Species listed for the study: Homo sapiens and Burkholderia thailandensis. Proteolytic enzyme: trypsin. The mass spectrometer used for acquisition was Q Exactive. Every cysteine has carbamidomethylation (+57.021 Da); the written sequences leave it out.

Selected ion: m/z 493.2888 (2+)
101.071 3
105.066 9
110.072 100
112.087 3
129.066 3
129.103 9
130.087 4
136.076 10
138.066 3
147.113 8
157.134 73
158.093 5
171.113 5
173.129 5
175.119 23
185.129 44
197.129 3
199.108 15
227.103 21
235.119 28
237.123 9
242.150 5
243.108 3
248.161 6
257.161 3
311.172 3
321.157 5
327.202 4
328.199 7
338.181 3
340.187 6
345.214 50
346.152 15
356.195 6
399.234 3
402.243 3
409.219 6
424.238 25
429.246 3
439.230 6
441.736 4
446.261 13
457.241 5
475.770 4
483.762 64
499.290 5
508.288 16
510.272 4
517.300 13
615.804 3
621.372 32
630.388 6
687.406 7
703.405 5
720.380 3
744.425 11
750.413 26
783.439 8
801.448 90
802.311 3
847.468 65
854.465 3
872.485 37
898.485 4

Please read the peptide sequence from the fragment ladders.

The neutral mass calculated from the precursor m/z 493.2888 and charge 2+ is 984.563 Da.

We read the y series from the C-terminus, starting from water plus a proton (19.018):
y1 147.113: +128.095 = K
y2 248.161: +101.048 = T
y3 345.214: +97.053 = P
y4 446.261: +101.047 = T
y5 517.300: +71.039 = A
y6 630.388: +113.088 = L/I
y7 687.406: +57.018 = G
y8 744.425: +57.019 = G
y9 801.448: +57.023 = G
y10 872.485: +71.037 = A
From: last y ion; to: whole peptide (MH+); difference: 113.09 = L/I

b-ion series, N-terminus onward, starting at 1.007 (a proton):
b2 185.129: +184.122 = possibly A + L/I
b3 242.150: +57.021 = G
b? 356.195: +114.045 = a gap consistent with N, or G + G

matched_peptide = LAGGGLATPTK; calculated_mass = 984.560 Da. These steps cannot tell L from I.

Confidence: 99%
Fragment assignments: 101.07: AG-CO internal; 129.07: AG internal; 129.10: y1-H2O; 130.09: y1-NH3; 147.11: y1; 157.13: a2; 171.11: GL internal; 185.13: b2; 199.11: TP internal; 242.15: b3; 243.11: AGGG internal; 248.16: y2; 327.20: y3-H2O; 328.20: a5; 338.18: b5-H2O; 345.21: y3; 356.20: b5; 446.26: y4; 499.29: y5-H2O; 517.30: y5; 630.39: y6; 687.41: y7; 744.43: y8; 783.44: y9-H2O; 801.45: y9; 872.49: y10